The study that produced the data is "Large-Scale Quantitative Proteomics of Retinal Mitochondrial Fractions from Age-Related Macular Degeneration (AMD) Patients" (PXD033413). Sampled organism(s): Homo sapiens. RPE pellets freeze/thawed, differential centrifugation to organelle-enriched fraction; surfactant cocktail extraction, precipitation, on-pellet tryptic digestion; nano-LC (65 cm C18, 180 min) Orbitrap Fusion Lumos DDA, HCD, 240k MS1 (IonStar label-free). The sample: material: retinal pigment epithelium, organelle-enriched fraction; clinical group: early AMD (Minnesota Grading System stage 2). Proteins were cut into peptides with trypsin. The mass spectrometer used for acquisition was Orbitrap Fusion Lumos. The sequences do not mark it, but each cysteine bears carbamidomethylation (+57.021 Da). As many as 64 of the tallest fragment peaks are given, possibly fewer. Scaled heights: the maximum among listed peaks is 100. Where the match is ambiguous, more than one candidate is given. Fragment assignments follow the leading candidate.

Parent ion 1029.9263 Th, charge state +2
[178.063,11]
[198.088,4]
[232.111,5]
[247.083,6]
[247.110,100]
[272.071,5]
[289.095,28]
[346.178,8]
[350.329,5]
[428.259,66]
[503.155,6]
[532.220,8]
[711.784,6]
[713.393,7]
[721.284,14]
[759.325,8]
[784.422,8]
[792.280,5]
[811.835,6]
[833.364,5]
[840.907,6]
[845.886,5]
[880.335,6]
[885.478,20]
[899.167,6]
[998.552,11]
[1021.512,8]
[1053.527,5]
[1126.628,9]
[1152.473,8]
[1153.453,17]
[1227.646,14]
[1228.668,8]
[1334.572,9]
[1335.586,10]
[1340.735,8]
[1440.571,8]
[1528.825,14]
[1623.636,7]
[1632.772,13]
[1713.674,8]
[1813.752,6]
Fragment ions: y2 at 247.110, b2-17 at 272.071, b2 at 289.095, y3 at 346.178, b12-18^2 at 711.784, b7 at 880.335, b9 at 1153.453, b12 at 1440.571, b14 at 1713.674
ID: CQPNEHNCLGTELCVPM
Reliability: 90%
Modified residues: only the fixed ones; Bond coverage: 6 of 16; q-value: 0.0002; Observed mass: 2057.838 Da; Peptide ends: one end was not made by the enzyme